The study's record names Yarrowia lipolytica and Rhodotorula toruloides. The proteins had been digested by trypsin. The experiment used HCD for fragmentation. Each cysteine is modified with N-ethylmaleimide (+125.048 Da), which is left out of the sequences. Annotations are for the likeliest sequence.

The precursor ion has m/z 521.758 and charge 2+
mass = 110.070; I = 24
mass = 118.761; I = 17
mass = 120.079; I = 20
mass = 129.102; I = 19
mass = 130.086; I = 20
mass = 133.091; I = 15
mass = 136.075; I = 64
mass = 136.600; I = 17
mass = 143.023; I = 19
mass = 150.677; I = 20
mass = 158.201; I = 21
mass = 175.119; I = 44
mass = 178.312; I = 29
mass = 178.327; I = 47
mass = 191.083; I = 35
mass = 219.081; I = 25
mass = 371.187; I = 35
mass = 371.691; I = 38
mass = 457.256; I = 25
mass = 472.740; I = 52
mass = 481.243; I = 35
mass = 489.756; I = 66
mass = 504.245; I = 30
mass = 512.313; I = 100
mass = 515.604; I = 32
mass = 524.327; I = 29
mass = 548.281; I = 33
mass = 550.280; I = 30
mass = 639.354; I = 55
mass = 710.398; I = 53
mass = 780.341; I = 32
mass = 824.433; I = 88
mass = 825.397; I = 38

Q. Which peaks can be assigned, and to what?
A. 175.119 = y1 +R, 524.327 = y4 +VHI, 639.354 = y5 +D, 710.398 = y6 +A, 824.433 = y7 +N, 219.081 = b2 +M[Oxidation]A, 191.083 = a2, 489.756 = precursor-CH4SO²⁺, 110.070 = imm(H)

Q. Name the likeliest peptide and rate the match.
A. M[Oxidation]ANADVHIR, probability 0.99

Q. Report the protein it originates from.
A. RHTO0S13e04632g1_1 (RHTO0S_13e04632g, A0A061BAP0, Rhodotorula toruloides), residues 216 to 224; the same sequence is also encoded elsewhere (other genes: 3).

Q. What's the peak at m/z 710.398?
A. m/z 710.398 corresponds to y6, i.e. the last 6 residues (ADVHIR), charge 1+.